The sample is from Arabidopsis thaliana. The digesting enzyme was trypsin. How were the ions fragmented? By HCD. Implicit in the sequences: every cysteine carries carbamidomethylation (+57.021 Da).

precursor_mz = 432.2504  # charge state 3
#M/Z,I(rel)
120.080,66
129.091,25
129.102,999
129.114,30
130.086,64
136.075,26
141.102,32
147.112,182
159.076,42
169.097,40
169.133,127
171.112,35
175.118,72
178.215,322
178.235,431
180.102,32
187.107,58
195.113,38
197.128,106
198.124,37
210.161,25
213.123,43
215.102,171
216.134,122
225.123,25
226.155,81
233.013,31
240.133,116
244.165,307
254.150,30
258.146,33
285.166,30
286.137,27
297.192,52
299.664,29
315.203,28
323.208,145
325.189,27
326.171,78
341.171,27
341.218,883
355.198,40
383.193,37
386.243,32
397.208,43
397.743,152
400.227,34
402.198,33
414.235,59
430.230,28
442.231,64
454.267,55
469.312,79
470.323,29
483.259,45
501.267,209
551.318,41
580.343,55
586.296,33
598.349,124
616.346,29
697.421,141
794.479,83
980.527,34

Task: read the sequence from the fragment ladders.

A precursor at m/z 432.2504 with charge 3+ means a neutral mass of 1293.729 Da.

Take water plus a proton (19.018) as the start and read the y series from the C-terminus:
y1 147.112: +128.094 = K
y2 244.165: +97.053 = P
y3 341.218: +97.053 = P
y4 469.312: +128.094 = K
y5 598.349: +129.037 = E
y6 697.421: +99.072 = V
y7 794.479: +97.058 = P
y9 980.527: +186.048 = a gap (could be A + D, or E + G, in either order)
From: last y ion; to: whole peptide (MH+); difference: 314.21 = a stretch that the mass alone does not identify

b series | from N-terminus | start H+ (1.007):
b2 216.134: +215.127 = a gap (could be K + S, in either order)
b3 315.203: +99.069 = V
b4 430.230: +115.027 = D
b5 501.267: +71.037 = A

Together the steps give [215.127 Da]VDAPVEKPPK, with each open stretch written as its mass.

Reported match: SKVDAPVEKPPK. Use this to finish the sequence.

SK weighs 215.127, for the gap of 215.127.
Calculated mass 1293.729 Da; observed 1293.729 Da.

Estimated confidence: confident, 99%
Labelled peaks:
m/z 147.11: y1
m/z 244.17: y2
m/z 341.22: y3
m/z 171.11: y3 2+
m/z 469.31: y4
m/z 598.35: y5
m/z 697.42: y6
m/z 794.48: y7
m/z 397.74: y7 2+
m/z 980.53: y9
m/z 216.13: b2
m/z 315.20: b3
m/z 430.23: b4
m/z 501.27: b5
m/z 299.66: b6 2+
m/z 129.10: y1-H2O
m/z 130.09: y1-NH3
m/z 226.16: y2-H2O
m/z 323.21: y3-H2O
m/z 580.34: y5-H2O
m/z 198.12: b2-H2O
m/z 297.19: b3-H2O
m/z 483.26: b5-H2O
m/z 141.10: int AP-CO
m/z 169.10: int AP
m/z 169.13: int PV-CO
m/z 187.11: int VD-CO
m/z 195.11: int PP
m/z 197.13: int PV
m/z 215.10: int VD
m/z 240.13: int EK-H2O
m/z 258.15: int EK
m/z 286.14: int VDA
m/z 326.17: int PVE
m/z 355.20: int EKP
m/z 383.19: int VDAP
m/z 397.21: int APVE
m/z 414.24: int KVDA
m/z 454.27: int PVEK
m/z 551.32: int PVEKP